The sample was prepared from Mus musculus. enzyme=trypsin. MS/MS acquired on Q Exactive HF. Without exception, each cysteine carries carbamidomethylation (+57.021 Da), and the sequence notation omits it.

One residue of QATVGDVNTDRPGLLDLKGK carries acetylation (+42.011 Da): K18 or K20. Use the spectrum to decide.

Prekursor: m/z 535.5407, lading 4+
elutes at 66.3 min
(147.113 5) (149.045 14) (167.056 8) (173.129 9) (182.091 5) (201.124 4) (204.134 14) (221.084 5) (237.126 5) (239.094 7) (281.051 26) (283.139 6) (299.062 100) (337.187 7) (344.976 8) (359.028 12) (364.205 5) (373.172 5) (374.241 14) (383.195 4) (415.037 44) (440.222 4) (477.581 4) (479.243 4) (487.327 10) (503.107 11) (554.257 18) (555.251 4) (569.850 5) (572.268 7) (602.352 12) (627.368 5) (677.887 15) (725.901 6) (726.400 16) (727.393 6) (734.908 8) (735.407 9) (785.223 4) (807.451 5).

Modified at K18: QATVGDVNTDRPGLLDLK[Acetyl]GK. K18, not K20, is consistent with y1 at 147.113 and y2 at 204.134.

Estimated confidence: 0.99
Ion assignments:
| m/z | ion |
|---|---|
| 147.113 | y1 |
| 182.091 | b2-18 |
| 204.134 | y2 |
| 283.139 | b3-18 |
| 373.172 | internal-TVGD |
| 374.241 | y3 |
| 383.195 | b4-17 |
| 487.327 | y4 |
| 554.257 | b6-18 |
| 569.850 | y10^2 |
| 572.268 | b6 |
| 602.352 | y5 |
| 627.368 | y11^2 |
| 677.887 | y12^2 |
| 725.901 | y13-18^2 |
| 726.400 | y13-17^2 |
| 734.908 | y13^2 |
| 735.407 | y13^2+i |